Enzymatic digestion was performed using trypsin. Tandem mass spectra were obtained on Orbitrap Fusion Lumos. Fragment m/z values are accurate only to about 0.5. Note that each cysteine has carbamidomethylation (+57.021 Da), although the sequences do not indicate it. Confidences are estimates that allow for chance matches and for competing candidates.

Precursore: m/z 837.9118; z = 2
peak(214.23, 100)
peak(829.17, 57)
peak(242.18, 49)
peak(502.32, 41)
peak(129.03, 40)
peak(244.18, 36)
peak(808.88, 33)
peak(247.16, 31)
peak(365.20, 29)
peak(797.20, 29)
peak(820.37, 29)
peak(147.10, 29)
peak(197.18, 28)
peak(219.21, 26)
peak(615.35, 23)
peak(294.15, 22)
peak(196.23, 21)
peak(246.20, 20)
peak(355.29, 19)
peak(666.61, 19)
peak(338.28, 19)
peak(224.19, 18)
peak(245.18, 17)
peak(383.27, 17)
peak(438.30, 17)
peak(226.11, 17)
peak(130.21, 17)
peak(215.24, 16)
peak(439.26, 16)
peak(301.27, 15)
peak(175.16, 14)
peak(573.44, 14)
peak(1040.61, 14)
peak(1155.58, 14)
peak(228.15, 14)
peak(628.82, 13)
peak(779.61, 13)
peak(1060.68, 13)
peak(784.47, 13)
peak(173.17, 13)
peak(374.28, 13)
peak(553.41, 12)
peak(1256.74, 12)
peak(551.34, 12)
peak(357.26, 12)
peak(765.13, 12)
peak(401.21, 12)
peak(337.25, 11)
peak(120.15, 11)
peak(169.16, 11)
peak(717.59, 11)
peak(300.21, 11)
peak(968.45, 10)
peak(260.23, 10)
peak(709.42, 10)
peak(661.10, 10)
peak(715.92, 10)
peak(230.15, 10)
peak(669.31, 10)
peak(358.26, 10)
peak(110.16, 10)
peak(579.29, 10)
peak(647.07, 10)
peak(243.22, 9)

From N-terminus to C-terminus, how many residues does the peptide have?
14 residues.

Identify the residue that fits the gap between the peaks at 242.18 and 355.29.
The gap amounts to 113.11; the matching residue is leucine or isoleucine (L/I) at residue mass 113.08.

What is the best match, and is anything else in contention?
QILTDNM(ox)DILHAM(ox)K (high, 99%)

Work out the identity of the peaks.
imm. H (110.16) | y1-18 (129.03) | y1 (147.10) | a2 (214.23) | b2-18 (224.19) | b2 (242.18) | y2 (294.15) | b3-18 (337.25) | b3-17 (338.28) | b3 (355.29) | y3 (365.20) | b4-18 (438.30) | y4 (502.32) | b5-18 (553.41) | y5 (615.35) | y11^2+ (661.10) | y12^2+ (717.59) | b13^2+ or y13-18^2+ (765.13) | precursor-18^2+ (829.17) | b10-18 (1155.58)